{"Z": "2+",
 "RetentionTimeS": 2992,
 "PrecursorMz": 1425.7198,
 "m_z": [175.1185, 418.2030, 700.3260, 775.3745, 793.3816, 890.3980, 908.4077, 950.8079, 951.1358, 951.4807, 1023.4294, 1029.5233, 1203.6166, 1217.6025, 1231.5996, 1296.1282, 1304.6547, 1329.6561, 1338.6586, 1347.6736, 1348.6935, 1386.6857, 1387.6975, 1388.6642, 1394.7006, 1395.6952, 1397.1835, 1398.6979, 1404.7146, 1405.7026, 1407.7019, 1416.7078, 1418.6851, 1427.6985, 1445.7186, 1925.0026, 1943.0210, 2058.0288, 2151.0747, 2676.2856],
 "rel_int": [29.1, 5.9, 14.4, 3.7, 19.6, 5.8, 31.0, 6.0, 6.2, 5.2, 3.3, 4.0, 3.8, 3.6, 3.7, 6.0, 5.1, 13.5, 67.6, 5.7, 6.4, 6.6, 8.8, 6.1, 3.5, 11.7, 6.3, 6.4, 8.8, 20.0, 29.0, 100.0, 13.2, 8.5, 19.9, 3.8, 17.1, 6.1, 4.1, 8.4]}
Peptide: LEGERDITLGFVDLLRDDFVEQDR
P(correct): 90%
Matched intensity: 77%; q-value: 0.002; Measured neutral mass: 2849.425 Da
Interpreted peaks: 175.1185 (y1), 418.2030 (y3), 793.3816 (y6), 908.4077 (y7), 1023.4294 (y8), 1405.7026 (y11), 2151.0747 (y18), 1304.6547 (y22 2+), 700.3260 (b6), 1445.7186 (b13), 1943.0210 (b17), 2058.0288 (b18), 1029.5233 (b18 2+), 2676.2856 (b23), 1338.6586 (b23 2+), 775.3745 (y6-H2O), 890.3980 (y7-H2O), 1387.6975 (y11-H2O), 1388.6642 (y11-NH3), 1296.1282 (y22-NH3 2+), 1427.6985 (b13-H2O), 1925.0026 (b17-H2O), 1329.6561 (b23-H2O 2+), 1416.7078 (p-H2O 2+)

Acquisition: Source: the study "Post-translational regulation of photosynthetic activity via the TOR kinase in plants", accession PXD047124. Organism(s): Nicotiana benthamiana. Experimental condition: material: leaf; treatment: AZD-8055 (TOR inhibitor); dose: 10 µM. Protease: trypsin. Mass spectrometer: Q Exactive. Fragmentation method: HCD.